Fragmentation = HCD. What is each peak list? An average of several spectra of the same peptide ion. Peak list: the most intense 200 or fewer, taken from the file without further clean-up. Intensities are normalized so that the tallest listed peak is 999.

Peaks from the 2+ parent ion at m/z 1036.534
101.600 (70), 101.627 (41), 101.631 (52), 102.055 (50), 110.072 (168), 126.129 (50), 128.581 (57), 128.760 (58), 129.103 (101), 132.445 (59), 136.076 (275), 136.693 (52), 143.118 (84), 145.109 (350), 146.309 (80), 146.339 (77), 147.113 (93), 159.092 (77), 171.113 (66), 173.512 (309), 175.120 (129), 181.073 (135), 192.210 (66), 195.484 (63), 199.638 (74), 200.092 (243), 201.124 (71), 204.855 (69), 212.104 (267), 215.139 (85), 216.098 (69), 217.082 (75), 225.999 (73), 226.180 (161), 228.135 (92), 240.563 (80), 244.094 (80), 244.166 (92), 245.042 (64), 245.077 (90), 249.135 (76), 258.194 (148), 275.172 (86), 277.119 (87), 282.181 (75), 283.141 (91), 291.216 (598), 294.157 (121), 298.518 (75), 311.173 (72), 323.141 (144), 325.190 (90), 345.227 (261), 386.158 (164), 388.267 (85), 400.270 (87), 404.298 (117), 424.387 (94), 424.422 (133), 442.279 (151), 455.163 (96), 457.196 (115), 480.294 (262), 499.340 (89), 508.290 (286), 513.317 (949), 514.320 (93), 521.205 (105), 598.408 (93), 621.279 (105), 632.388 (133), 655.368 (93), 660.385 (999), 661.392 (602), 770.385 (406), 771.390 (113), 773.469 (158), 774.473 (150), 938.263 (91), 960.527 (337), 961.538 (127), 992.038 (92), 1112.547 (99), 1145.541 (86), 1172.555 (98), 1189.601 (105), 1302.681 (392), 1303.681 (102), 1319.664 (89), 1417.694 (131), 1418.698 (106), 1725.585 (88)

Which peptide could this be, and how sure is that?
(+144.10)-LSYFDLNDLILNNMSR
Confidence in the match: very high, 99%

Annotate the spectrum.
175.120 is y1 | 621.279 is y5 | 960.527 is y8 | 1189.601 is y10 | 1302.681 is y11 | 1417.694 is y12 | 258.194 is b1 | 345.227 is b2 | 508.290 is b3 | 655.368 is b4 | 770.385 is b5 | 1112.547 is b8 | 1172.555 is y10-NH3 | 480.294 is a3 | 136.076 is imm Y | 145.109 is intact tag | 771.390 is b5 iso1 | 961.538 is y8 iso1 | 1303.681 is y11 iso1 | 1418.698 is y12 iso1

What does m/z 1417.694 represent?
The peak at m/z 1417.694 comes from y12, that is, the last 12 residues (DLNDLILNNMSR), charge 1+.